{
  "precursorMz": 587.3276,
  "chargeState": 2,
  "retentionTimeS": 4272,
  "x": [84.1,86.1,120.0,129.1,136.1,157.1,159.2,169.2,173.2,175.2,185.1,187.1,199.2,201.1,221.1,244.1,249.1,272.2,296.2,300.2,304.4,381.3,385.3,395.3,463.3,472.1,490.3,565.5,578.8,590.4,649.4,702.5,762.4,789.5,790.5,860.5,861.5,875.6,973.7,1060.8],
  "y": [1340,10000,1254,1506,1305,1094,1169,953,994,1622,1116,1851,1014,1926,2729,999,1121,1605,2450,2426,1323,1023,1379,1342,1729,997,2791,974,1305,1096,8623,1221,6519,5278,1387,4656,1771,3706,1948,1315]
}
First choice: LSLASLVGEER (0.99)
Explained intensity: 37% | Backbone bonds with an ion: 8 of 10 | Protein: FAD binding domain-containing protein (TGME49_232540, A0A125YYB3) | Position in protein: 1067-1077 | Taxon: Toxoplasma gondii | Measured neutral mass: 1172.641 Da | Order not shown by the fragments: L6-V7, G8-E9
Annotated peaks:
175.2  y1+ +R
304.4  y2+ +E
490.3  y4+ +GE
702.5  y6+ +LV
789.5  y7+ +S
395.3  y7++
860.5  y8+ +A
973.7  y9+ +L
1060.8  y10+ +S
201.1  b2+ +LS
385.3  b4+ +LA
157.1  y1-H2O+
296.2  b3-H2O+
173.2  a2+
790.5  y7+ iso1
861.5  y8+ iso1

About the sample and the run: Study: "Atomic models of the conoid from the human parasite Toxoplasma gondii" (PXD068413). Source species: Toxoplasma gondii. Cleaved with trypsin. Instrument: Orbitrap Eclipse. Fragment tolerance: 0.5 m/z.